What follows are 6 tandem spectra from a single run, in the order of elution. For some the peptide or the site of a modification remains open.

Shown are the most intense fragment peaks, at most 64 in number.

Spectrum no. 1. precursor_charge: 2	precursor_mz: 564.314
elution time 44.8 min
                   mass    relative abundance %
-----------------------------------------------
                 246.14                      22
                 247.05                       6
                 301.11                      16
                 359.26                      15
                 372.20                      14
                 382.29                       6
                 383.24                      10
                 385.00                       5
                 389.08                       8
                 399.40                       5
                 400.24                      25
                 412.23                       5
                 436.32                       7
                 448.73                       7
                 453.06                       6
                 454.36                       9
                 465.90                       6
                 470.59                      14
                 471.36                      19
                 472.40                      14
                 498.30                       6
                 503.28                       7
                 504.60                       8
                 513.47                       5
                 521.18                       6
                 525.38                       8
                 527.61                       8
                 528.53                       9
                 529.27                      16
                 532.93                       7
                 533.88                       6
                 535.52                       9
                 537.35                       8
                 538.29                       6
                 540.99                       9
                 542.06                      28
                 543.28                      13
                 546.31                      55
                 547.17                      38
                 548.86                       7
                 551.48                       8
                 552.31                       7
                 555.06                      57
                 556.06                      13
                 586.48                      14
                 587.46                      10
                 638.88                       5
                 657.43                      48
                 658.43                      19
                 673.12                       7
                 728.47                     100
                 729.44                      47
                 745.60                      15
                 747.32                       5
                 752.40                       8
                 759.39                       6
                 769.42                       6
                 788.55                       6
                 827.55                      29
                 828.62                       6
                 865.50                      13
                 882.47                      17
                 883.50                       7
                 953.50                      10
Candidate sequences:
1) N(deam)GQVAANILAR - 90%
2) NGQ(deam)VAANILAR - 10%
PTMs: deamidation on N1; Calculated mass: 1126.6095 Da
Peak identities, taking the likeliest candidate: 246.14 is y(2), 301.11 is b(3), 359.26 is y(3), 372.20 is a(4), 382.29 is b(4)-H2O, 383.24 is b(4)-NH3, 400.24 is b(4), 454.36 is y(4)-H2O, 471.36 is b(5), 555.06 is p-H2O²⁺, 586.48 is y(5), 657.43 is y(6), 658.43 is y(6)+i, 728.47 is y(7), 729.44 is y(7)+i, 752.40 is b(8)-NH3, 769.42 is b(8), 827.55 is y(8), 828.62 is y(8)+i, 865.50 is b(9)-NH3, 882.47 is b(9), 883.50 is b(9)+i, 953.50 is b(10)

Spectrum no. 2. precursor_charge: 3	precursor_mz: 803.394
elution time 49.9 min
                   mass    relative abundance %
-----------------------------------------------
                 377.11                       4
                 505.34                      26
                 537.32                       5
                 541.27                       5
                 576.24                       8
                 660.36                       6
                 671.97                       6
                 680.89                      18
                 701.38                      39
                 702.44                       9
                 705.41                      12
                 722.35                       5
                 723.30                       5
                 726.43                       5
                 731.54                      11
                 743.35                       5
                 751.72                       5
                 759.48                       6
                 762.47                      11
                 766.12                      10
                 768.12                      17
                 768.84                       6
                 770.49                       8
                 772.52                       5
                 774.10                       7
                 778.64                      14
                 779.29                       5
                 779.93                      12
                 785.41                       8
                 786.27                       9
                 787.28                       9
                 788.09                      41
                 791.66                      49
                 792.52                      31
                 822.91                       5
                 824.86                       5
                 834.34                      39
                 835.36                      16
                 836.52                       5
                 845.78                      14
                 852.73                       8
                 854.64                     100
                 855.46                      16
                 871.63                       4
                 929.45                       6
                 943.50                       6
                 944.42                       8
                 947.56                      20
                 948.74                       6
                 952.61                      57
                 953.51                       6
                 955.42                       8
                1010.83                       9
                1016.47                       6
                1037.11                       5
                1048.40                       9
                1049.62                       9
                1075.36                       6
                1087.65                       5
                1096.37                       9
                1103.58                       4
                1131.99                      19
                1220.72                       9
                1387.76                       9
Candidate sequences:
1) KYNVPVPGGEM(ox)ATTLEQ(deam)ADTAAK - 95%
PTMs: oxidation on M11 and deamidation on Q17; Calculated mass: 2407.1577 Da; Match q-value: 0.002
Peak identities: 505.34 is y(5) or b(4), 576.24 is y(6), 671.97 is b(13)-H2O²⁺, 680.89 is b(13)²⁺, 701.38 is b(6), 702.44 is b(6)+i, 705.41 is y(7), 722.35 is b(14)-H2O²⁺, 731.54 is b(14)²⁺, 770.49 is a(7), 788.09 is b(15)²⁺, 834.34 is y(8), 835.36 is y(8)+i, 852.73 is b(16)²⁺, 854.64 is y(17)²⁺, 929.45 is y(9)-H2O, 947.56 is y(9), 948.74 is y(9)+i, 952.61 is y(19)²⁺ or b(18)²⁺, 1048.40 is y(10), 1096.37 is b(21)²⁺, 1220.72 is y(12)

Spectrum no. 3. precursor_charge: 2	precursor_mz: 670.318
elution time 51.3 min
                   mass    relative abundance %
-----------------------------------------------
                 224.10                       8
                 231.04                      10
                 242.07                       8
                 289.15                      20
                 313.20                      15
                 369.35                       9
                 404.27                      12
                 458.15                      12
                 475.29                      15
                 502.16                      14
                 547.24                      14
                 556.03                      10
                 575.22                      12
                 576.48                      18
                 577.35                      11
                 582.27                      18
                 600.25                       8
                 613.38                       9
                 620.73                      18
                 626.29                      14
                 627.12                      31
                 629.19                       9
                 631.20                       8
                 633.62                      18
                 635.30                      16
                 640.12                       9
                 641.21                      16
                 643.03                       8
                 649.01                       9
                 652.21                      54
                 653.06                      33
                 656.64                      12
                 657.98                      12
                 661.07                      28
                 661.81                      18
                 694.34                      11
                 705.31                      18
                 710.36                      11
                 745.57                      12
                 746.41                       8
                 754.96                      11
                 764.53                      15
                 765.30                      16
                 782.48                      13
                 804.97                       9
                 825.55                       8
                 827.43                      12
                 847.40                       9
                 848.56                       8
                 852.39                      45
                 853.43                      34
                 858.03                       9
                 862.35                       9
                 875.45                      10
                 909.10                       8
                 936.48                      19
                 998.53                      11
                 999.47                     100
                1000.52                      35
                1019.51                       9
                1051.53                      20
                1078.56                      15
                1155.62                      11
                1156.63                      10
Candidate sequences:
1) SPGVFFETAN(deam)NR - 95%
PTMs: deamidation on N10; Calculated mass: 1338.6204 Da; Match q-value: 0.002
Peak identities: 224.10 is b(3)-H2O, 242.07 is b(3), 289.15 is y(2), 313.20 is a(4), 404.27 is y(3), 475.29 is y(4), 627.12 is y(11)²⁺, 635.30 is b(6), 705.31 is y(6), 764.53 is b(7), 847.40 is b(8)-H2O, 852.39 is y(7), 936.48 is b(9), 999.47 is y(8), 1000.52 is y(8)+i, 1051.53 is b(10), 1155.62 is y(10), 1156.63 is y(10)+i

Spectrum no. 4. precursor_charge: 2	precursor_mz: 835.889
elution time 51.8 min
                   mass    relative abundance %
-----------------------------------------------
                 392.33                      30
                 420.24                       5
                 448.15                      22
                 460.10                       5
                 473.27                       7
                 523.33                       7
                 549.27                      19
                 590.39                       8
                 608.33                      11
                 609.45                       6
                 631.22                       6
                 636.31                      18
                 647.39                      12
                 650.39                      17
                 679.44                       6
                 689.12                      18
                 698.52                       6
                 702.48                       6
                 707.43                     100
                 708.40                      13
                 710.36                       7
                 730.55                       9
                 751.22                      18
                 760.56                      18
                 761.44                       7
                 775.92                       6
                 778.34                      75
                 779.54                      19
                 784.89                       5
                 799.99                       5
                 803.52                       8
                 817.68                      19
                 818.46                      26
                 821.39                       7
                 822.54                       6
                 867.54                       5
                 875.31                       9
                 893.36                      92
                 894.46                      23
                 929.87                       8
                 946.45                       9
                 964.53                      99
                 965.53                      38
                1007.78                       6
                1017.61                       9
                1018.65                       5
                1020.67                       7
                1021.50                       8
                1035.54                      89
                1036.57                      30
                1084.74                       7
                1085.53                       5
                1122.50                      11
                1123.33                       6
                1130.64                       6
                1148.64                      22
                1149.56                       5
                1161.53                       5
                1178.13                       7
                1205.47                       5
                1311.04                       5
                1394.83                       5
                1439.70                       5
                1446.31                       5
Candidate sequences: no peptide assigned

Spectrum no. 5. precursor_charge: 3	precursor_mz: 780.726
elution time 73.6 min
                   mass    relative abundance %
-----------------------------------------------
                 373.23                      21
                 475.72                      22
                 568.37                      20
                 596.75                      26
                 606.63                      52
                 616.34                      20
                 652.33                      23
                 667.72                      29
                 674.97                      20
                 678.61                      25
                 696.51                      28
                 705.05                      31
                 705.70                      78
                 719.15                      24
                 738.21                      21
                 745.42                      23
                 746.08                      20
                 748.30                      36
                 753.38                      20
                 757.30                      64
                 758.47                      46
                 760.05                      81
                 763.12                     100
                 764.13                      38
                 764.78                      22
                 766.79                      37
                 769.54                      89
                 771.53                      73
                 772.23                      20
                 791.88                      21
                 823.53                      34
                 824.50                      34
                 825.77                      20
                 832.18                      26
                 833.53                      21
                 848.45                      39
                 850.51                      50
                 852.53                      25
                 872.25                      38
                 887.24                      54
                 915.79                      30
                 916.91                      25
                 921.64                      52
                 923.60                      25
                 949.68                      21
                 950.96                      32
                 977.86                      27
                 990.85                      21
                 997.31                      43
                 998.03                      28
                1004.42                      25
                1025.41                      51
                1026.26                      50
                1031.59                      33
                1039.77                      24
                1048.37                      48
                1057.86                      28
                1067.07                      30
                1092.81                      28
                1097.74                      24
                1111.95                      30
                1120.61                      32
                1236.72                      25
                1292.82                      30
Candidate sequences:
1) NM(ox)SFAALVVVGDPGE(me)GVVGYGSGK - 30%
2) NM(ox)SFAALVVVGD(me)PGEGVVGYGSGK - 5%
Peak identities, taking the likeliest candidate: 568.37 is y(6), 696.51 is y(15)²⁺, 746.08 is y(16)²⁺, 823.53 is y(9), 833.53 is b(8)-NH3, 850.51 is b(8), 887.24 is b(18)²⁺, 915.79 is b(19)²⁺, 997.31 is b(20)²⁺, 1025.41 is b(21)²⁺, 1097.74 is b(23)²⁺, 1120.61 is y(12), 1292.82 is y(14)

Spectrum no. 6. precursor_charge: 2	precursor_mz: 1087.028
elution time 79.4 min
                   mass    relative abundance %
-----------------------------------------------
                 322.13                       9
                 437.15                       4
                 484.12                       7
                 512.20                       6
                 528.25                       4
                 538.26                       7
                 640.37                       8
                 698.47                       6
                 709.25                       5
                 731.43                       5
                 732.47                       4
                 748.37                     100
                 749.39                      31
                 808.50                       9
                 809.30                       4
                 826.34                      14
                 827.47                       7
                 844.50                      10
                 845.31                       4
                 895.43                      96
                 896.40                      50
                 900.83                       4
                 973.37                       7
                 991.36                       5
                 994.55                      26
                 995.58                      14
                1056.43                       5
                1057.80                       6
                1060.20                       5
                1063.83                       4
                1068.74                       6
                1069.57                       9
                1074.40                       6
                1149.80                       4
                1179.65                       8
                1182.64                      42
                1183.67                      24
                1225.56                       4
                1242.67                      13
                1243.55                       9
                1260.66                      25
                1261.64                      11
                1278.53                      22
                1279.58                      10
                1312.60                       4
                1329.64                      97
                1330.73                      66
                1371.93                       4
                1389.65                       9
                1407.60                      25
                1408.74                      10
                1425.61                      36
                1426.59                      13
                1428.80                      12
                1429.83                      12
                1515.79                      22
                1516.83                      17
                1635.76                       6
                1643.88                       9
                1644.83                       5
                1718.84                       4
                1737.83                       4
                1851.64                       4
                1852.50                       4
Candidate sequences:
1) EDN(deam)GLQSVFTSVFPITDFR - 95%
PTMs: deamidation on N3; Calculated mass: 2172.0375 Da
Peak identities: 322.13 is y(2), 437.15 is y(3), 512.20 is b(5)-H2O, 538.26 is y(4), 640.37 is b(6)-H2O, 731.43 is y(6)-NH3, 748.37 is y(6), 749.39 is y(6)+i, 826.34 is b(8)-H2O, 844.50 is b(8), 845.31 is b(8)+i, 895.43 is y(7), 896.40 is y(7)+i, 973.37 is b(9)-H2O, 991.36 is b(9), 994.55 is y(8), 995.58 is y(8)+i, 1074.40 is b(10)-H2O, 1179.65 is b(11), 1182.64 is y(10), 1183.67 is y(10)+i, 1260.66 is b(12)-H2O, 1261.64 is b(12)-H2O+i, 1278.53 is b(12), 1279.58 is b(12)+i, 1312.60 is y(11)-NH3, 1329.64 is y(11), 1330.73 is y(11)+i, 1407.60 is b(13)-H2O, 1408.74 is b(13)-H2O+i, 1425.61 is b(13), 1426.59 is b(13)+i, 1428.80 is y(12), 1429.83 is y(12)+i, 1515.79 is y(13), 1516.83 is y(13)+i, 1635.76 is b(15), 1643.88 is y(14), 1644.83 is y(14)+i, 1718.84 is b(16)-H2O

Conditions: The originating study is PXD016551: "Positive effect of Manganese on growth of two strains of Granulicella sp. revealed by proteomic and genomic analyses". Sample from Granulicella sp. The sample: strain: WH15; genome: CP042596; material: cells (cytosolic protein extract); time: day 4 of growth; medium: PSYL5 medium. enzyme=trypsin. Data were collected with CID fragmentation on LTQ Orbitrap Velos. Fragment tolerance: 0.5 m/z.